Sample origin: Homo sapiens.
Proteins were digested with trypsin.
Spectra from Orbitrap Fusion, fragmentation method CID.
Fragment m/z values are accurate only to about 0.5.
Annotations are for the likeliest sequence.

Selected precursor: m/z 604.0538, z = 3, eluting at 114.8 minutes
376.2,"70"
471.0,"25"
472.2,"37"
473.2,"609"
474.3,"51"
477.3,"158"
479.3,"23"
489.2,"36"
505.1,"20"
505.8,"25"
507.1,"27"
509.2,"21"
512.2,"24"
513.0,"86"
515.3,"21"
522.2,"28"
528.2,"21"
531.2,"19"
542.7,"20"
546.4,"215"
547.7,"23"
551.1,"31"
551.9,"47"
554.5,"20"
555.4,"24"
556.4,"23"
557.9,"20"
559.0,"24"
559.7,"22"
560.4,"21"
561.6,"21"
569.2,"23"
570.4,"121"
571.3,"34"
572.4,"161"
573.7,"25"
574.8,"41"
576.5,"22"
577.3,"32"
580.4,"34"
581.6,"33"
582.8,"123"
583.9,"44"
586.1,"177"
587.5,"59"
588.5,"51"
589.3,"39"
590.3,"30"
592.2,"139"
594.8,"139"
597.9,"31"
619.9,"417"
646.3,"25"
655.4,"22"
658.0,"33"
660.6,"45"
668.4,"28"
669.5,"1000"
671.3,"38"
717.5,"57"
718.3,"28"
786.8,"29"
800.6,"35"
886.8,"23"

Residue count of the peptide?
Peptide length = 12 residues.

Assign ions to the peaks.
376.2 [y1 +K(tmt)], 473.2 [y2 +P], 572.4 [y3 +V], 477.3 [b6 2+], 513.0 [b7 2+ +A], 570.4 [b8 2+ +D], 619.9 [b9 2+ +V], 669.5 [b10 2+ +V], 474.3 [y2 isotope]

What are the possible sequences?
(tmt)-VVLELK(ac)ADVVPK(tmt)
Estimated probability: 99%

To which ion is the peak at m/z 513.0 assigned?
m/z 513.0 corresponds to b7 2+, i.e. the first 7 residues (VVLELKA), charge 2+.